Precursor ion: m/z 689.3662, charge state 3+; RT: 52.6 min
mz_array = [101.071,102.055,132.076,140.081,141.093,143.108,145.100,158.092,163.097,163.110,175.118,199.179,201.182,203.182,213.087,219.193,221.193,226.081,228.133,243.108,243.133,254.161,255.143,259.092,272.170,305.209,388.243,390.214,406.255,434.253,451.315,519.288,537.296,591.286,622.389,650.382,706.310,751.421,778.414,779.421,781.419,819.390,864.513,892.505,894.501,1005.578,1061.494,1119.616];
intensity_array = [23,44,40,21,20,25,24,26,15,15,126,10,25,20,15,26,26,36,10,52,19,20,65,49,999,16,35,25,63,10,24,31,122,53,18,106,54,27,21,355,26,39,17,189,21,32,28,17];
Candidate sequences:
  [iTRAQ8plex]-TMLELINQLDGFDPR - very strong
Elemental formula: C84[13C]7H148N23[15N]O28S
Calculated monoisotopic mass: 2065.0821 Da
Error: -2.6 ppm
Explained intensity: 82%
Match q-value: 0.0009
Peak identities:
m/z 175.118: y1
m/z 272.170: y2
m/z 591.286: y5
m/z 706.310: y6
m/z 819.390: y7
m/z 1061.494: y9
m/z 406.255: b1
m/z 537.296: b2
m/z 650.382: b3
m/z 779.421: b4
m/z 892.505: b5
m/z 1005.578: b6
m/z 1119.616: b7
m/z 158.092: y1-NH3
m/z 254.161: y2-H2O
m/z 255.143: y2-NH3
m/z 519.288: b2-H2O
m/z 622.389: a3
m/z 864.513: a5
m/z 213.087: internal DP
m/z 228.133: internal IN
m/z 243.108: internal NQ
m/z 243.133: internal LE
m/z 101.071: imm. Q
m/z 102.055: imm. E
m/z 305.209: cleaved tag

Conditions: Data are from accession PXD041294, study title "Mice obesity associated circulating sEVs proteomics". Conditions of this sample: organism: Mus musculus; strain: C57BL/6; material: circulating small extracellular vesicles from blood; extract: ultracentrifugation-purified small extracellular vesicles, tryptic peptides; diet: control diet and high fat diet samples mixed (iTRAQ). Digestion: trypsin. Instrument | Q Exactive.